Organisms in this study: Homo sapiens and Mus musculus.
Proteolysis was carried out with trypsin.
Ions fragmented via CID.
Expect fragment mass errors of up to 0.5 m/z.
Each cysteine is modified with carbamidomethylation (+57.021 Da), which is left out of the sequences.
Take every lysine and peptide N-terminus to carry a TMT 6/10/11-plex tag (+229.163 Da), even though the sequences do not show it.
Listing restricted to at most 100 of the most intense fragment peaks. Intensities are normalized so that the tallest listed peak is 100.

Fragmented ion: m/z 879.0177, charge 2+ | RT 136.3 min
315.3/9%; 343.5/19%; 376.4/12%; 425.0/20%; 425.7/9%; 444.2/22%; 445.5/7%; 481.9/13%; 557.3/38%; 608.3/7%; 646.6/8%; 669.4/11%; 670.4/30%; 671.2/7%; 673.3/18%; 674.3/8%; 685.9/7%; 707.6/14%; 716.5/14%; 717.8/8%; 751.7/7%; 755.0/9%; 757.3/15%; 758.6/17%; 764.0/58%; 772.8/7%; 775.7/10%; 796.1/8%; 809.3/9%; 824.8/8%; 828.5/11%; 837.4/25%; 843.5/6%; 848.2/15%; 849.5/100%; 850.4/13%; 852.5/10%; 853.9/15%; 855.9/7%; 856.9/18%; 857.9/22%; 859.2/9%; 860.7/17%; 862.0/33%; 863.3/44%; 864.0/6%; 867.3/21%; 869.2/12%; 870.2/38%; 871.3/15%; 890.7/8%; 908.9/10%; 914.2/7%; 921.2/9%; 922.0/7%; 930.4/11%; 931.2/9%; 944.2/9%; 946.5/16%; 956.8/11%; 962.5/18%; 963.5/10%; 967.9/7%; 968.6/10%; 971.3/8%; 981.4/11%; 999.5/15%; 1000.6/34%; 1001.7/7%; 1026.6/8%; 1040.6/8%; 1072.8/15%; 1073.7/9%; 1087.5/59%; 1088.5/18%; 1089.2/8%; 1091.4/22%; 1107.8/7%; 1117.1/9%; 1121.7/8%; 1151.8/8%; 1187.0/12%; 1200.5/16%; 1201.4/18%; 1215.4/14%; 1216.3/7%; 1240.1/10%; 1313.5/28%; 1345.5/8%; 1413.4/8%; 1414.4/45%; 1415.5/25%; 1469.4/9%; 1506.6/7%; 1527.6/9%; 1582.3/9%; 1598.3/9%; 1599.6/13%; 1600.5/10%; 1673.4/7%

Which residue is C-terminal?
R = arginine.

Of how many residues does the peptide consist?
13 residues.

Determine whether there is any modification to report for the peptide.
No.

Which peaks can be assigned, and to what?
a(1) (315.3), y(4) or b(2) (444.2), b(3) (557.3), b(4) (670.4), b(5) (757.3), a(6) (843.5), prec-H2O²⁺ (870.2), b(7)-H2O (981.4), b(7) (999.5), y(8) (1000.6), y(8) isotope (1001.7), y(9) (1087.5), y(9) isotope (1088.5), y(10) (1200.5), y(11) or b(9) (1313.5), y(12) (1414.4), y(12) isotope (1415.5)

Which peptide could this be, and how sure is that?
1. LTLLSNQWQGVIR - high, 99%

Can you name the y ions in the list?
y8, y9, y10 and y12.